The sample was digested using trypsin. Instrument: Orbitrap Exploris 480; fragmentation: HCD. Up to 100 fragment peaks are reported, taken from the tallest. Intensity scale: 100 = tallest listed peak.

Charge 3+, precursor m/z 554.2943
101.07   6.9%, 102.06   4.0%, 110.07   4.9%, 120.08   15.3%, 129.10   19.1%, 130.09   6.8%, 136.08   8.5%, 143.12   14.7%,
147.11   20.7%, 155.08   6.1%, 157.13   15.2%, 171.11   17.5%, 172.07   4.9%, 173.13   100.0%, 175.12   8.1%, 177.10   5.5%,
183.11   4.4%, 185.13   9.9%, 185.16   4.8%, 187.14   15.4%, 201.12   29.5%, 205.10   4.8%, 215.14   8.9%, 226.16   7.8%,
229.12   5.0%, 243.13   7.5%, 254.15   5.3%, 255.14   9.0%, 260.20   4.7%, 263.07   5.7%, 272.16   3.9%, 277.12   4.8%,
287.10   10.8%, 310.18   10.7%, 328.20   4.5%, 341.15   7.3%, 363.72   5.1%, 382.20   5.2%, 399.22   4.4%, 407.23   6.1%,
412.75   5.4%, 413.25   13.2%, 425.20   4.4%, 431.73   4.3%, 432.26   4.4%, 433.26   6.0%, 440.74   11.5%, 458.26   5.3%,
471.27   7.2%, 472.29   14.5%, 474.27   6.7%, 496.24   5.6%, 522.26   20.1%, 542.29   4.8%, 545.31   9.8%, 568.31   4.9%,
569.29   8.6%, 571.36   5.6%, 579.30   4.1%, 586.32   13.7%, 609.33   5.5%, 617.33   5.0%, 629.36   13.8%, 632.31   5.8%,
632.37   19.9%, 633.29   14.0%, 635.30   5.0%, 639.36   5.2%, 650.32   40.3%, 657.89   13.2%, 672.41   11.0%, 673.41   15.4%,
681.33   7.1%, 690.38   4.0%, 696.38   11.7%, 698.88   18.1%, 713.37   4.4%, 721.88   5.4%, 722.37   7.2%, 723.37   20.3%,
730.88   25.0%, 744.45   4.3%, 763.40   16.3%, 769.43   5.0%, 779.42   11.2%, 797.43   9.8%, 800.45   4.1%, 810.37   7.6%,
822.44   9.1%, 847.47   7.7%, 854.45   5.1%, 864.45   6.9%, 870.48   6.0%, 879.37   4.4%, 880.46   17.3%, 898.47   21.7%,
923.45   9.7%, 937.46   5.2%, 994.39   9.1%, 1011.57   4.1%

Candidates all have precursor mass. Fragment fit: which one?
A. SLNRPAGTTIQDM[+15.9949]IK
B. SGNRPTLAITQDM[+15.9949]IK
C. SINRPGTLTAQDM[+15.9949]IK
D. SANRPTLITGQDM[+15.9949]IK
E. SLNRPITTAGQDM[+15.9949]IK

Candidate A.

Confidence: secure
Marked peaks: 101.07 imm(Q); 129.10 y1-H2O+; 130.09 y1-NH3+; 147.11 y1+; 173.13 a2+; 183.11 b2-H2O+; 187.14 internal TI-CO; 201.12 b2+; 215.14 internal TI; 260.20 y2+; 263.07 internal DM[+15.9949]; 382.20 y6++; 399.22 b8++; 407.23 y3+; 440.74 b9-H2O++; 458.26 y4-CH4SO+; 471.27 b4+; 522.26 y4+; 586.32 y5-CH4SO+; 632.31 y5-H2O+; 633.29 y5-NH3+; 639.36 b6+; 650.32 y5+; 696.38 b7+; 698.88 y13-CH4SO++; 721.88 y13-H2O++; 722.37 y13-NH3++; 730.88 y13++; 763.40 y6+; 769.43 a8+; 779.42 b8-H2O+; 797.43 b8+; 800.45 y7-CH4SO+; 864.45 y7+; 870.48 a9+; 880.46 b9-H2O+; 898.47 b9+; 1011.57 b10+